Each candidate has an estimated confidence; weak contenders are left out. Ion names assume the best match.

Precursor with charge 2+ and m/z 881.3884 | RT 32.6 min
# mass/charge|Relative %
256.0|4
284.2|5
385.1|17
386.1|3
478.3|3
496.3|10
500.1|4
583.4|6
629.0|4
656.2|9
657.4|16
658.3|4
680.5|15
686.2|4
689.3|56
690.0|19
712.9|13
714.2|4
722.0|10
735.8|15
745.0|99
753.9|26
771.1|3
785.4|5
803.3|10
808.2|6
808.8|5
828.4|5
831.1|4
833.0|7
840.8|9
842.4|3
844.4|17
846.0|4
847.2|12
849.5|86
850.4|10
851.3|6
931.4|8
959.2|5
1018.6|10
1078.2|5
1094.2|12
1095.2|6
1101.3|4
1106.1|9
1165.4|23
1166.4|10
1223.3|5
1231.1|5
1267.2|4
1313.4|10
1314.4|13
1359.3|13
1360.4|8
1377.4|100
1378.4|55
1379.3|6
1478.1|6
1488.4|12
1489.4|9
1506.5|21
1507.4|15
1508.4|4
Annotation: y2 +HK 284.2; y4 +PD 496.3; y5 +C(cam) 656.2; y6 +F 803.3; y10 1165.4; y12 +PD 1377.4; y12++ 689.3; y13 +E 1506.5; y13++ 753.9; b2 +(cam)-VV 256.0; b3 +E 385.1; b14++ 808.2; y4-H2O 478.3; y6-H2O 785.4; y13-H2O 1488.4; y13-H2O++ 745.0; b3 M+1 386.1; y10 M+1 1166.4; y12 M+1 1378.4; y13-H2O M+1 1489.4; y13 M+1 1507.4
Call: (cam)-VVEPDM(ox)SAGFC(cam)PDHK
Posterior probability: 70%
Observed mass: 1760.762 Da

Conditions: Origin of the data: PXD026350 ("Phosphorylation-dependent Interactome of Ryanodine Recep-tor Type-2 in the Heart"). Source species: Mus musculus. The study maps proteins that bind the cardiac ryanodine receptor RyR2 in mouse ventricles and asks how phosphorylation at serine 2814 changes these interactions. Wild-type ventricular lysates were pulled down with anti-RyR2 antibody, IgG isotype control or beads only. Parallel anti-RyR2 pull-downs were done from wild-type, S2814A (non-phosphorylatable) and S2814D (phosphomimetic) knock-in mice. The sample: material: heart ventricle lysate. The peptides result from digestion with trypsin. Fragment spectra were generated by CID and measured on LTQ Orbitrap Discovery. Fragment m/z values are accurate only to about 0.5.